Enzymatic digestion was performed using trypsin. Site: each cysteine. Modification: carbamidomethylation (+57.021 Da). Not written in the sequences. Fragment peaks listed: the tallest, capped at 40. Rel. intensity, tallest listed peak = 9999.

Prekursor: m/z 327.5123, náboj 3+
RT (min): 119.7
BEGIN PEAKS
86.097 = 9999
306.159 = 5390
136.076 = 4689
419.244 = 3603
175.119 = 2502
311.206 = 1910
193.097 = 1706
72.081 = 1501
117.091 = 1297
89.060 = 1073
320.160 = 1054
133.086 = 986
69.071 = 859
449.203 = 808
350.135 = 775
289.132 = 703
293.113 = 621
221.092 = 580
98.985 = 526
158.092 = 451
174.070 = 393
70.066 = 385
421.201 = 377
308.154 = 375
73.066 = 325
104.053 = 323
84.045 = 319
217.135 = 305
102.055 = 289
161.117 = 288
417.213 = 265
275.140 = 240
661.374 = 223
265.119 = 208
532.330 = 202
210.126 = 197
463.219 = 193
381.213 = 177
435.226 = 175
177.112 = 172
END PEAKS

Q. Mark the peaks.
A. 72.081 (V immonium), 84.045 (E-H2O immonium), 86.097 (L/I immonium), 102.055 (E immonium), 104.053 (M immonium), 136.076 (Y immonium), 158.092 (y1-NH3), 175.119 (y1), 193.097 (int. GY-CO), 210.126 (y3^2), 221.092 (int. GY), 265.119 (int. YE-CO), 289.132 (y2-NH3), 293.113 (int. YE), 306.159 (y2), 320.160 (b3), 350.135 (int. GYE), 419.244 (y3), 449.203 (b4), 463.219 (int. GYEI), 532.330 (y4), 661.374 (y5)

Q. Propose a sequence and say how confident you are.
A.
1. VGYEIIMR: confident, 99%

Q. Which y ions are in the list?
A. y1, y2, y3, y4 and y5.